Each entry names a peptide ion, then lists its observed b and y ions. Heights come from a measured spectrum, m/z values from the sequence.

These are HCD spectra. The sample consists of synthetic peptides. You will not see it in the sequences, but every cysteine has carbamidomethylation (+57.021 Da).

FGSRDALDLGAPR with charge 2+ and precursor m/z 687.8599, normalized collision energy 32
m/z 175.12, intensità 13 = y1
m/z 205.10, intensità 3 = b2
m/z 272.17, intensità 10 = y2
m/z 292.13, intensità 1 = b3
m/z 343.21, intensità 3 = y3
m/z 400.23, intensità 8 = y4
m/z 431.71, intensità 2 = b8++
m/z 448.23, intensità 5 = b4
m/z 513.31, intensità 100 = y5
m/z 563.26, intensità 10 = b5
m/z 585.81, intensità 1 = y11++
m/z 614.33, intensità 1 = y12++
m/z 628.34, intensità 10 = y6
m/z 634.29, intensità 1 = b6
m/z 741.43, intensità 7 = y7
m/z 747.38, intensità 3 = b7
m/z 812.46, intensità 14 = y8
m/z 862.41, intensità 82 = b8
m/z 927.49, intensità 10 = y9
m/z 975.49, intensità 5 = b9
m/z 1032.51, intensità 6 = b10
m/z 1103.55, intensità 22 = b11
m/z 1200.60, intensità 2 = b12

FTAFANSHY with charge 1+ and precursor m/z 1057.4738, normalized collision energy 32
m/z 249.12, intensità 9 = b2
m/z 319.14, intensità 100 = y2
m/z 320.16, intensità 24 = b3
m/z 406.17, intensità 40 = y3
m/z 467.23, intensità 10 = b4
m/z 520.22, intensità 27 = y4
m/z 538.27, intensità 8 = b5
m/z 591.25, intensità 29 = y5
m/z 652.31, intensità 5 = b6
m/z 738.32, intensità 19 = y6
m/z 739.34, intensità 8 = b7
m/z 809.36, intensità 11 = y7
m/z 876.40, intensità 14 = b8
m/z 910.41, intensità 5 = y8

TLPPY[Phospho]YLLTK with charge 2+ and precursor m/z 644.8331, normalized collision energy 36
m/z 147.11, intensità 22 = y1
m/z 215.14, intensità 10 = b2
m/z 248.16, intensità 24 = y2
m/z 361.24, intensità 5 = y3
m/z 474.33, intensità 2 = y4
m/z 489.24, intensità 39 = y7++
m/z 537.77, intensità 100 = y8++
m/z 637.39, intensità 3 = y5
m/z 880.42, intensità 4 = y6
m/z 928.42, intensità 5 = b7
m/z 977.47, intensità 28 = y7
m/z 1074.53, intensità 23 = y8

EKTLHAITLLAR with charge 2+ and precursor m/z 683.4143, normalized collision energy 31
m/z 175.12, intensità 17 = y1
m/z 246.16, intensità 8 = y2
m/z 258.14, intensità 15 = b2
m/z 359.19, intensità 15 = b3
m/z 359.24, intensità 4 = y3
m/z 447.78, intensità 40 = y8++
m/z 472.28, intensità 4 = b4
m/z 504.32, intensità 6 = y9++
m/z 554.85, intensità 26 = y10++
m/z 573.37, intensità 23 = y5
m/z 609.34, intensità 19 = b5
m/z 618.89, intensità 17 = y11++
m/z 680.37, intensità 8 = b6
m/z 686.46, intensità 42 = y6
m/z 757.49, intensità 100 = y7
m/z 793.46, intensità 2 = b7
m/z 894.55, intensità 100 = y8
m/z 1007.64, intensità 28 = y9
m/z 1108.68, intensità 28 = y10

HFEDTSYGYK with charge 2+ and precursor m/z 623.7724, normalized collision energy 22
m/z 147.11, intensità 18 = y1
m/z 285.13, intensità 100 = b2
m/z 310.18, intensità 10 = y2
m/z 367.20, intensità 13 = y3
m/z 414.18, intensità 8 = b3
m/z 469.19, intensità 6 = b8++
m/z 529.20, intensità 19 = b4
m/z 530.26, intensità 4 = y4
m/z 555.24, intensità 8 = y9++
m/z 617.29, intensità 4 = y5
m/z 630.25, intensità 2 = b5
m/z 717.28, intensità 4 = b6
m/z 718.34, intensità 22 = y6
m/z 833.37, intensità 13 = y7
m/z 880.35, intensità 4 = b7
m/z 937.37, intensità 14 = b8
m/z 962.41, intensità 76 = y8
m/z 1100.43, intensità 14 = b9
m/z 1109.48, intensità 66 = y9

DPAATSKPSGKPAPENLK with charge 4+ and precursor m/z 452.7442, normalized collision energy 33
m/z 147.11, intensità 20 = y1
m/z 213.09, intensità 35 = b2
m/z 260.20, intensità 5 = y2
m/z 284.12, intensità 31 = b3
m/z 300.67, intensità 25 = y5++
m/z 355.16, intensità 9 = b4
m/z 374.24, intensità 12 = y3
m/z 379.88, intensità 35 = y11+++
m/z 384.72, intensità 47 = y7++
m/z 422.58, intensità 3 = y12+++
m/z 428.21, intensità 3 = b9++
m/z 448.76, intensità 3 = y8++
m/z 451.59, intensità 2 = y13+++
m/z 456.21, intensità 5 = b5
m/z 477.27, intensità 2 = y9++
m/z 478.91, intensità 2 = b15+++
m/z 485.27, intensità 17 = y14+++
m/z 503.28, intensità 10 = y4
m/z 508.95, intensità 12 = y15+++
m/z 520.79, intensità 14 = y10++
m/z 532.63, intensità 11 = y16+++
m/z 543.24, intensità 1 = b6
m/z 564.98, intensità 2 = y17+++
m/z 569.32, intensità 68 = y11++
m/z 600.34, intensità 100 = y5
m/z 633.36, intensità 7 = y12++
m/z 653.34, intensità 2 = b14++
m/z 671.37, intensità 20 = y6
m/z 676.88, intensità 9 = y13++
m/z 727.40, intensità 13 = y14++
m/z 762.92, intensità 4 = y15++
m/z 768.43, intensità 86 = y7
m/z 798.44, intensità 2 = y16++
m/z 896.52, intensità 1 = y8
m/z 953.54, intensità 3 = y9
m/z 1040.57, intensità 3 = y10
m/z 1137.63, intensità 8 = y11